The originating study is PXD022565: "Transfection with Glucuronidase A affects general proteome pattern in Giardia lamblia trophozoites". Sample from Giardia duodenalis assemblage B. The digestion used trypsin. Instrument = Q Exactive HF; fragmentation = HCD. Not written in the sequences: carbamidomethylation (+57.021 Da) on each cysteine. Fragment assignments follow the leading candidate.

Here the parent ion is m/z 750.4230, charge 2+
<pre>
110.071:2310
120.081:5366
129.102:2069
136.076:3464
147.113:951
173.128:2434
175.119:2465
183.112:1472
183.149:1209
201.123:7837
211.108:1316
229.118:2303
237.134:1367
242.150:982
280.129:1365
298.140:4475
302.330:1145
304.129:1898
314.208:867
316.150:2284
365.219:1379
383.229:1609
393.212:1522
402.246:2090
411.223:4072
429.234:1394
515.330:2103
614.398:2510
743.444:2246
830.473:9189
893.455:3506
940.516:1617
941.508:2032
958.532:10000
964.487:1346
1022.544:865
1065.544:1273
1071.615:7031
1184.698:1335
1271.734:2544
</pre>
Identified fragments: 175.119 [y(1)]; 402.246 [y(3)]; 515.330 [y(4)]; 614.398 [y(5)]; 743.444 [y(6)]; 830.473 [y(7)]; 958.532 [y(8)]; 1071.615 [y(9)]; 1184.698 [y(10)]; 1271.734 [y(11)]; 229.118 [b(2)]; 316.150 [b(3)]; 429.234 [b(4)]; 940.516 [y(8)-H2O]; 941.508 [y(8)-NH3]; 211.108 [b(2)-H2O]; 298.140 [b(3)-H2O]; 411.223 [b(4)-H2O]; 201.123 [a(2)]; 242.150 [int(LQ)]; 314.208 [int(SLL)]
Match: EVSLLQSEVINLR
How sure: 99%
Mods: none
Elemental formula: C65H114N18O22
Error: -2.7 ppm
Matched intensity: 66%
Bonds covered: 10 of 12
Taxon: Giardia duodenalis
Observed mass: 1498.831 Da